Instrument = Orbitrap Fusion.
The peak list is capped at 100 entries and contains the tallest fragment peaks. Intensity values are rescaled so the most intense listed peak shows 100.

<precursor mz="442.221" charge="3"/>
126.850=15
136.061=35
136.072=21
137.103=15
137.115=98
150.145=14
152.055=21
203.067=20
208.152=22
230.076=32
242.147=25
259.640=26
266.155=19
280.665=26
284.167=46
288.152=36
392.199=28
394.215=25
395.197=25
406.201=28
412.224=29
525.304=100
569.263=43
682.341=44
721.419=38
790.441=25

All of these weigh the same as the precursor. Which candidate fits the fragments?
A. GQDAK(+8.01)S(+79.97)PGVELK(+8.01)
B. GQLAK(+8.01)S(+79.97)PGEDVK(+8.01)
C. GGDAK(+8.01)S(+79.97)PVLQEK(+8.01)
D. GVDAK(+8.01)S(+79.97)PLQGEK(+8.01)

C, i.e. GGDAK(+8.01)S(+79.97)PVLQEK(+8.01).

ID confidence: 99%
Peak annotations: [(137.115, "y_1-H2O"), (230.076, "b_3"), (266.155, "y_2-H2O"), (284.167, "y_2"), (394.215, "y_3-H2O"), (395.197, "y_3-NH3"), (412.224, "y_3"), (525.304, "y_4"), (721.419, "y_6"), (790.441, "y_7-H3PO4")]